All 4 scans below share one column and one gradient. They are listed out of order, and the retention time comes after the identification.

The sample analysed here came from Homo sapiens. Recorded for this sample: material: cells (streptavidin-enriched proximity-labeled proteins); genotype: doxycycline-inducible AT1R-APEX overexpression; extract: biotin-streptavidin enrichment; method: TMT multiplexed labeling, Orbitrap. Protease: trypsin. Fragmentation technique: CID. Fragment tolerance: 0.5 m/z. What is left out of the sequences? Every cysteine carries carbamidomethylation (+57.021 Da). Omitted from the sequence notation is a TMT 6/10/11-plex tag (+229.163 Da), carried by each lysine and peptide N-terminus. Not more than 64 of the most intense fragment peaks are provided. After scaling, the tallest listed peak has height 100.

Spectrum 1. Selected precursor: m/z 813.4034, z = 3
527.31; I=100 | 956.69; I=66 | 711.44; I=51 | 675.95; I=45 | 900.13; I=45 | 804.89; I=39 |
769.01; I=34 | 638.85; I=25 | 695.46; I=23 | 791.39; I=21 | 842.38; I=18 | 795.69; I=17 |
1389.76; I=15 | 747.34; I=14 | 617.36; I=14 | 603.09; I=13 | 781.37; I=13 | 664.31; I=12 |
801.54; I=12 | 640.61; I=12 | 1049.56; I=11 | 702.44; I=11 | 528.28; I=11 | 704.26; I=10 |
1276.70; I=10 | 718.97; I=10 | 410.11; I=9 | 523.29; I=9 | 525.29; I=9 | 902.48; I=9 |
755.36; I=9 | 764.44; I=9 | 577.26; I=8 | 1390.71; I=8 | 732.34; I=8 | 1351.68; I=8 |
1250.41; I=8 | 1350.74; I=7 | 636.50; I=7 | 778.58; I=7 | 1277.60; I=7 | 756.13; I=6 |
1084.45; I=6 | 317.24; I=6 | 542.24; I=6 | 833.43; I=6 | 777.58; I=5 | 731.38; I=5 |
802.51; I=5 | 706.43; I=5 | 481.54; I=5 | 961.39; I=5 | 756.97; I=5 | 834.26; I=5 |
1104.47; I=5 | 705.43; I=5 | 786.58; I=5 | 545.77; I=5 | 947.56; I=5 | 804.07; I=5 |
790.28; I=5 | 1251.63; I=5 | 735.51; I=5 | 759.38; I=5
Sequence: SPYSPAEEDALFM(ox)DLPTGPR
Match probability: 0.99
Matched peaks: 527.31 y5; 640.61 y6; 755.36 y7; 902.48 y8; 1049.56 y9; 525.29 y9^2; 617.36 y11^2; 804.07 y14^2; 317.24 b1; 577.26 b3; 664.31 b4; 961.39 b7; 1276.70 b10; 638.85 b10^2; 1389.76 b11; 695.46 b11^2; 769.01 b12^2; 842.38 b13^2; 900.13 b14^2; 956.69 b15^2; 833.43 b13-H2O^2; 947.56 b15-H2O^2; 636.50 a4; 528.28 y5+i; 1277.60 b10+i; 1390.71 b11+i
RT (min): 69.6

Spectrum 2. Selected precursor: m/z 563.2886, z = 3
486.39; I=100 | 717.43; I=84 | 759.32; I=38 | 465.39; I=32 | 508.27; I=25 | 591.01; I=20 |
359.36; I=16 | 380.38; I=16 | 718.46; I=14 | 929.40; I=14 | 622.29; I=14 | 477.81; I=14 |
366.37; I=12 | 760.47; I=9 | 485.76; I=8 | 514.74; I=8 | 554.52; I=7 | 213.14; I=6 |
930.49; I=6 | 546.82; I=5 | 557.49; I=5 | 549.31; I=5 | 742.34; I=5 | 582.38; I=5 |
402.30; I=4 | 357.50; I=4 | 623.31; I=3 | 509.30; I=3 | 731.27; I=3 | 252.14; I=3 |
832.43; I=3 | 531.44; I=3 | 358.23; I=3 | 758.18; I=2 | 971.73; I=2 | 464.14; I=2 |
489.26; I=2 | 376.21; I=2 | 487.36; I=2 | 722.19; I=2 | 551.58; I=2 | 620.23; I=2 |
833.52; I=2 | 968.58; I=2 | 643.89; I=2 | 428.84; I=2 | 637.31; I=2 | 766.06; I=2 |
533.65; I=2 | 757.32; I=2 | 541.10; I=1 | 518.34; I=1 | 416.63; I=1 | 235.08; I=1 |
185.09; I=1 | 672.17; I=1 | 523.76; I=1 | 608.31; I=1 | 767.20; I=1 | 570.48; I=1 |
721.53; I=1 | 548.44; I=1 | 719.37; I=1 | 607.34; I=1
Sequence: YDNHPDPAFGVAR
Match probability: 0.99
Matched peaks: 402.30 y4; 549.31 y5; 717.43 y7; 359.36 y7^2; 832.43 y8; 929.40 y9; 465.39 y9^2; 591.01 y11^2; 508.27 b2; 622.29 b3; 759.32 b4; 380.38 b4^2; 486.39 b6^2; 742.34 b4-NH3; 509.30 b2+i; 623.31 b3+i; 718.46 y7+i; 760.47 b4+i; 833.52 y8+i; 930.49 y9+i
RT (min): 18.7

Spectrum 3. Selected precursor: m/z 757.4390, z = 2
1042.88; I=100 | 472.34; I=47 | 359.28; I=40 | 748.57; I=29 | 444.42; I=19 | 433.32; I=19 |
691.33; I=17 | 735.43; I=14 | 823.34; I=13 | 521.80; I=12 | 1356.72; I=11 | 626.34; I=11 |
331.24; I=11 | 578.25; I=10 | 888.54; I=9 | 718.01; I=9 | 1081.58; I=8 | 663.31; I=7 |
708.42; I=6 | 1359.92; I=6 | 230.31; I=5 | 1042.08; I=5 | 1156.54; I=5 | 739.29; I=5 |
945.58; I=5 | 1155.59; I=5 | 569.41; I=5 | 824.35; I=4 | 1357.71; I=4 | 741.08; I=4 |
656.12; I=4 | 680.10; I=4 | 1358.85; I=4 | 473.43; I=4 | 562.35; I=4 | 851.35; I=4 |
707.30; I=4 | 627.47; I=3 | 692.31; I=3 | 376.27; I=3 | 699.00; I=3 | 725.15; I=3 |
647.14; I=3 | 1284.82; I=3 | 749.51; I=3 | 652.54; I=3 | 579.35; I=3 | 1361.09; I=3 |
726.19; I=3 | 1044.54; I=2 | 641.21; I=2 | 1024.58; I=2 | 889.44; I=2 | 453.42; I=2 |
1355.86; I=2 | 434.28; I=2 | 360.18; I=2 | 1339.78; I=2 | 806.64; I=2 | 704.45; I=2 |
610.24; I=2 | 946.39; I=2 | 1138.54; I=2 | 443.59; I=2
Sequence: ELPGPQTEGK
Match probability: 0.99
Matched peaks: 376.27 y1; 433.32 y2; 562.35 y3; 663.31 y4; 888.54 y6; 945.58 y7; 521.80 y8^2; 578.25 y9^2; 359.28 b1; 472.34 b2; 569.41 b3; 626.34 b4; 1081.58 b8; 1138.54 b9; 1024.58 y8-H2O; 331.24 a1; 444.42 a2; 748.57 precursor-H2O^2; 360.18 b1+i; 434.28 y2+i; 627.47 b4+i; 889.44 y6+i; 946.39 y7+i
RT (min): 20.1

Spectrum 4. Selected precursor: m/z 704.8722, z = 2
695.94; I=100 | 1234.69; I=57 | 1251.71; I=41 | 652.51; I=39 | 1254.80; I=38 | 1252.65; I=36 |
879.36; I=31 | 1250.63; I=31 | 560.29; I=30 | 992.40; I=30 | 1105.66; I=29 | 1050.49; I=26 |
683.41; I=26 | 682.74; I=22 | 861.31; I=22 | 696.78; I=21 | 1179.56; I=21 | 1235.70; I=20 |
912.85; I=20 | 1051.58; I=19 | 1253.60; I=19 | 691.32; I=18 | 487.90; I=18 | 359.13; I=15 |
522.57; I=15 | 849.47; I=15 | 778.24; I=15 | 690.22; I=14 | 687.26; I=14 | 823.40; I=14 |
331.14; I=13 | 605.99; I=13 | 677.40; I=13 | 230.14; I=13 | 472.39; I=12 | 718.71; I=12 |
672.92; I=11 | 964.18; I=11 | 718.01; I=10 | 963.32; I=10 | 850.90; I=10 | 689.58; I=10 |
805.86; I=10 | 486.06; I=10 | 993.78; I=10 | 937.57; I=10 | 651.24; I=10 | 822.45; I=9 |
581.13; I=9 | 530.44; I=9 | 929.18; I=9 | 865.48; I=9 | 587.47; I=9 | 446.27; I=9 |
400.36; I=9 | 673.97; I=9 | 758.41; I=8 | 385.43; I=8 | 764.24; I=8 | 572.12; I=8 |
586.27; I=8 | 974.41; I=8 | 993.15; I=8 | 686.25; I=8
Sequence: ESNMSTLLER
Match probability: 0.99
Matched peaks: 530.44 y4; 849.47 y7; 1050.49 y9; 359.13 b1; 446.27 b2; 560.29 b3; 691.32 b4; 778.24 b5; 879.36 b6; 992.40 b7; 1105.66 b8; 1234.69 b9; 861.31 b6-H2O; 974.41 b7-H2O; 331.14 a1; 695.94 precursor-H2O^2; 1051.58 y9+i; 1235.70 b9+i
RT (min): 29.0